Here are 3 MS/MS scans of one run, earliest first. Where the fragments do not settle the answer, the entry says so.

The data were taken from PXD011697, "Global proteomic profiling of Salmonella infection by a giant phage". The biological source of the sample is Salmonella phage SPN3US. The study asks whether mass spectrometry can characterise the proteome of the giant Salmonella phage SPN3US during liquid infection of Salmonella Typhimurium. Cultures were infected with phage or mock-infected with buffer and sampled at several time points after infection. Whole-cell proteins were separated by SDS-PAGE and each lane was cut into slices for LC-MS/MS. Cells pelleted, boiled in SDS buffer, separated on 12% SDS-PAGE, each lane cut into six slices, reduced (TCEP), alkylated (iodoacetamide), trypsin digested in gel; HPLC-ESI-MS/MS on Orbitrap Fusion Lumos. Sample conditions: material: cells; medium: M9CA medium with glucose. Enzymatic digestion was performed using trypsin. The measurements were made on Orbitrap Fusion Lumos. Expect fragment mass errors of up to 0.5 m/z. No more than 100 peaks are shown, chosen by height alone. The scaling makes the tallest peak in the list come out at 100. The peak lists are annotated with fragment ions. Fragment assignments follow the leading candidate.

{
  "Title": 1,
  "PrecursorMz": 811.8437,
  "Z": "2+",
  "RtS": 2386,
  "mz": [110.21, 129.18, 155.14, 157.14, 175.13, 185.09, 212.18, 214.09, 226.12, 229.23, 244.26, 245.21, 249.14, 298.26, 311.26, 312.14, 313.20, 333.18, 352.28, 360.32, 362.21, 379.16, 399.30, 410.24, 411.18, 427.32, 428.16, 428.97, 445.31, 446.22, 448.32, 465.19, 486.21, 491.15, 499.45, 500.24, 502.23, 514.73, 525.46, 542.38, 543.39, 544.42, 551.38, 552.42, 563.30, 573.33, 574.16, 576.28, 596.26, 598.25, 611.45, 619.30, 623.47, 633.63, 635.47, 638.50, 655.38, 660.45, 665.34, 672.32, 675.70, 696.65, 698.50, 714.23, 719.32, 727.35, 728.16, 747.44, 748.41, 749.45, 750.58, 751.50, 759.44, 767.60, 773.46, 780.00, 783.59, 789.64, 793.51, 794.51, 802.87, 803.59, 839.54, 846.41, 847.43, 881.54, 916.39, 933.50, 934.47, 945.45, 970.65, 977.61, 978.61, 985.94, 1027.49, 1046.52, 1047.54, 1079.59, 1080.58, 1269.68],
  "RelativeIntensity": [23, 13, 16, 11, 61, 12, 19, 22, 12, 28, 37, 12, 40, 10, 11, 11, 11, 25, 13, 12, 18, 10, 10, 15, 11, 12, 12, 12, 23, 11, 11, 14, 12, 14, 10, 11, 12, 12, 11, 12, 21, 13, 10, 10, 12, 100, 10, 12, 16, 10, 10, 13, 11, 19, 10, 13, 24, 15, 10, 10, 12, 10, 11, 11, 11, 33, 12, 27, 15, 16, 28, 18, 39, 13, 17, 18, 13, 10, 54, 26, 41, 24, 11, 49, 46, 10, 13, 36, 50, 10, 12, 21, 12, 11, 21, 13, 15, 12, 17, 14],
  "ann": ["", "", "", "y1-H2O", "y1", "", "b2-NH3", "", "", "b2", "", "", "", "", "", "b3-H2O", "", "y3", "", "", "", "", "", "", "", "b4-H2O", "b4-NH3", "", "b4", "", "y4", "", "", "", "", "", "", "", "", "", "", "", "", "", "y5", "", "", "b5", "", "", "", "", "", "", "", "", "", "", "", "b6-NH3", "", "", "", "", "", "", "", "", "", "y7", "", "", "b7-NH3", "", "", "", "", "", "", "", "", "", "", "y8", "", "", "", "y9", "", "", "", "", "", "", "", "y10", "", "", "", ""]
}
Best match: NNTDMLSPGEDDTGR via the M+1 peak
Confidence: 0.99
Runners-up: none
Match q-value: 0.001 | Order not shown by the fragments: T3-D4, G9-E10, T13-G14

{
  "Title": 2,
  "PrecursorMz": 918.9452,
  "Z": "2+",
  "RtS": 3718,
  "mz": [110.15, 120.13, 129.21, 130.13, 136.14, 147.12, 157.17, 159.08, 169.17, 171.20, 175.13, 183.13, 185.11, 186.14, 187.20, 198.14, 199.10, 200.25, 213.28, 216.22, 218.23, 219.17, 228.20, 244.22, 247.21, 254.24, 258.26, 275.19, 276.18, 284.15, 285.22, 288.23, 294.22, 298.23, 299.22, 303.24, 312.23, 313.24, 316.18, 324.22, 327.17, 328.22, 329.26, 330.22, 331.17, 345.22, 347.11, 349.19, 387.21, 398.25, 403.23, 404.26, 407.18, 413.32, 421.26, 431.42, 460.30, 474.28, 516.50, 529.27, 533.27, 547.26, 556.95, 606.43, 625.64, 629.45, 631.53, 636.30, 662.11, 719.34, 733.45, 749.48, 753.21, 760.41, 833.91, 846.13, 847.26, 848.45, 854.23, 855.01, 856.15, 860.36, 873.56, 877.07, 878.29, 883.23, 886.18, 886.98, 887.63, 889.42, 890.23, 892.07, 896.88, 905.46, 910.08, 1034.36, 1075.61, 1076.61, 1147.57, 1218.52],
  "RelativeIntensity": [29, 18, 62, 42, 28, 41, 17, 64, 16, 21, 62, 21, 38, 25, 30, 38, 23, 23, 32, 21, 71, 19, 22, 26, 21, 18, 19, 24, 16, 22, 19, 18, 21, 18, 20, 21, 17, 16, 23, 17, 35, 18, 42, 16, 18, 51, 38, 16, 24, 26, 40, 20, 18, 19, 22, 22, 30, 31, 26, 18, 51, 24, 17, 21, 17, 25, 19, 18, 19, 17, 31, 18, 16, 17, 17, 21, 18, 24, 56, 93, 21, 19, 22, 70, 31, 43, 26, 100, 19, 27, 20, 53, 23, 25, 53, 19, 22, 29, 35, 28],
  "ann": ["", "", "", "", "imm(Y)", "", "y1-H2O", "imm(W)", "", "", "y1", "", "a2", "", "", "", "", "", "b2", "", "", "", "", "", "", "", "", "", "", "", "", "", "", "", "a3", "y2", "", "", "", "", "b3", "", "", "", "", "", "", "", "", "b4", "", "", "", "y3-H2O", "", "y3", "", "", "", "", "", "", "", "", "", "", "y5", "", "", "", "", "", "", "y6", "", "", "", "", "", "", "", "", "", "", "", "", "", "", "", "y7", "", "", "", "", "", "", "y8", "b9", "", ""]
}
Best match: IVNAYEAWEEAEQKR via the M+1 peak
Confidence: 0.80
Runners-up: IVN[+0.9840]AYEAWEEAEQKR (0.10)
The extra dalton could be deamidation or an isotope peak.

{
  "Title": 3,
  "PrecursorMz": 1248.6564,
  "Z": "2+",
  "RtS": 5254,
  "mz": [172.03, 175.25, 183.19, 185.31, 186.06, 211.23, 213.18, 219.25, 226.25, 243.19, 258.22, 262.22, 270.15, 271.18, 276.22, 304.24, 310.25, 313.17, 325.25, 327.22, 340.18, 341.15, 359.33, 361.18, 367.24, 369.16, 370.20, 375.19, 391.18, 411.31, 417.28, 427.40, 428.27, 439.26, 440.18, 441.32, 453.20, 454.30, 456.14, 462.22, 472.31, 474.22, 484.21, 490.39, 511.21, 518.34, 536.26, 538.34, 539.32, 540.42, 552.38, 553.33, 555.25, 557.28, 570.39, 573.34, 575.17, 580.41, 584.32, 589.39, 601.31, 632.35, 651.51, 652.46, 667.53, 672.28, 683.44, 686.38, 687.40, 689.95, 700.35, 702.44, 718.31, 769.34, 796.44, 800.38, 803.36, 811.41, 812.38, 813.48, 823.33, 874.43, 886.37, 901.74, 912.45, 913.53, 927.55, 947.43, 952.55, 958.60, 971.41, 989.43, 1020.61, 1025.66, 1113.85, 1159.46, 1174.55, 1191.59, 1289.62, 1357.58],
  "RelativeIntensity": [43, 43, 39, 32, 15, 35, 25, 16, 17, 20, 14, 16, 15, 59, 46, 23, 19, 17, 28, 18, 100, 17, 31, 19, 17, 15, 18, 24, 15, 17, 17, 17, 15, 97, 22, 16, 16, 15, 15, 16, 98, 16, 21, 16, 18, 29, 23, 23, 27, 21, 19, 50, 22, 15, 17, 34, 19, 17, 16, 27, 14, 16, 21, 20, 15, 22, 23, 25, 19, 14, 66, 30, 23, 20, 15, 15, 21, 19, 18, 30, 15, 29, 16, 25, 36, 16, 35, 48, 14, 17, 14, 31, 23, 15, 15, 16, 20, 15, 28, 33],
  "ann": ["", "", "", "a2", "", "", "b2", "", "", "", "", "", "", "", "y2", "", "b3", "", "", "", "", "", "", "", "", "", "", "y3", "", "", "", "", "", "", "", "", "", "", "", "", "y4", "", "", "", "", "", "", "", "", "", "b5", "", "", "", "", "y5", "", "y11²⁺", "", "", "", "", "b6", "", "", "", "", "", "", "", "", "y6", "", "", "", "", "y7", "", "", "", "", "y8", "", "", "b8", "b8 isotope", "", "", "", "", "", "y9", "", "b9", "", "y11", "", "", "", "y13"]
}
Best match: VIPIEVNFINPTAVDATETPVEK
Confidence: 0.90
Runners-up: none
Precursor error: -7.1 ppm | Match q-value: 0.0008 | Order not shown by the fragments: V1-I2, I4-E5, N7-F8, P11-T12, A13-V14, E22-K23